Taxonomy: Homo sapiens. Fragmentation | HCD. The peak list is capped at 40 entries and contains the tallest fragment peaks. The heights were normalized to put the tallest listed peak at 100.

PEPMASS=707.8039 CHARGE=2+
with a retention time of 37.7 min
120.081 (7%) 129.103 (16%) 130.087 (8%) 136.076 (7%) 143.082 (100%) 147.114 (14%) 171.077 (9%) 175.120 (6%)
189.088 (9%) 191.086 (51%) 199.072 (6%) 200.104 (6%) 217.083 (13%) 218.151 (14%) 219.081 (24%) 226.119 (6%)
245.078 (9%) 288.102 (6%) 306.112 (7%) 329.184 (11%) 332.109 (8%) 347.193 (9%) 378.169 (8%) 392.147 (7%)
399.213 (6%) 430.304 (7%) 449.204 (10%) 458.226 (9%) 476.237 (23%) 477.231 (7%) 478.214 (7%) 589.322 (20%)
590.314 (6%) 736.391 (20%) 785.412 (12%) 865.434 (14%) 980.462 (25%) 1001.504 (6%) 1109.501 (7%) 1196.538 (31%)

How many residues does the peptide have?
It contains 12 residues.

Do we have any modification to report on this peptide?
No modifications to list.

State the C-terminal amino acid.
K = lysine.

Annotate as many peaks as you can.
147.11 y1+ +K
218.15 y2+ +A
347.19 y3+ +E
476.24 y4+ +E
589.32 y5+ +I
736.39 y6+ +F
865.43 y7+ +E
980.46 y8+ +D
1109.50 y9+ +E
1196.54 y10+ +S
219.08 b2+ +SM
306.11 b3+ +S
129.10 y1-H2O+
130.09 y1-NH3+
329.18 y3-H2O+
458.23 y4-H2O+
288.10 b3-H2O+
191.09 a2+
189.09 SE-CO internal
199.07 SE-H2O internal
217.08 SE internal
245.08 ED internal
332.11 SED internal
392.15 DEF internal
120.08 imm. F

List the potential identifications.
1) SMSEDEFIEEAK, probable, 90%